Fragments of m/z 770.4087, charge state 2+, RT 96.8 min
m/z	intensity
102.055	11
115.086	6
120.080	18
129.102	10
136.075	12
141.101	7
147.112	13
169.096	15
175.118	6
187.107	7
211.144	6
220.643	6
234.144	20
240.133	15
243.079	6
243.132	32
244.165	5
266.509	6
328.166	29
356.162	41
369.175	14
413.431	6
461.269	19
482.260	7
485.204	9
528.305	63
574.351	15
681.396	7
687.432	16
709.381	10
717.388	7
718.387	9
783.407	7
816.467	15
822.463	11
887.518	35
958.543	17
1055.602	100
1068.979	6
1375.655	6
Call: (pyro)-QMIEPAAELLNISK
Assignment confidence: 0.99
Also possible: none close
Molecular formula: C68H114N16O22S | Monoisotopic mass: 1538.8014 Da | Mass error: +0.9 ppm | Bonds covered: 10 of 13 | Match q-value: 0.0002 | Protein match: phosphoserine phosphatase (AXG93_3217s1560, A0A176VWF6) | Organism: Marchantia polymorpha
Assignments: immonium E at 102.06, y1-H2O at 129.10, PA-CO internal at 141.10, y1 at 147.11, PA internal at 169.10, y2 at 234.14, PAA internal at 240.13, b2 at 243.08, IE internal at 243.13, a3 at 328.17, b3 at 356.16, EPAA internal at 369.18, y4 at 461.27, PAAEL internal at 482.26, b4 at 485.20, y10 2+ at 528.31, y5 at 574.35, y6 at 687.43, y8 at 887.52, y9 at 958.54, y10 at 1055.60

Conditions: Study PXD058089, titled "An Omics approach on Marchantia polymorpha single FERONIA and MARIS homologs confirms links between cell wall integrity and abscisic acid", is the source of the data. Sample: Marchantia polymorpha. Experimental condition: run type: fraction series; material: thallus with rhizoids; pooled conditions: Tak-1, Tak-2, Mpfer-1, Mpmri-1; extract: strong cation exchange fractionation; fraction: SCX fraction 6. Digestion: trypsin. Acquisition: HCD on Q Exactive Plus.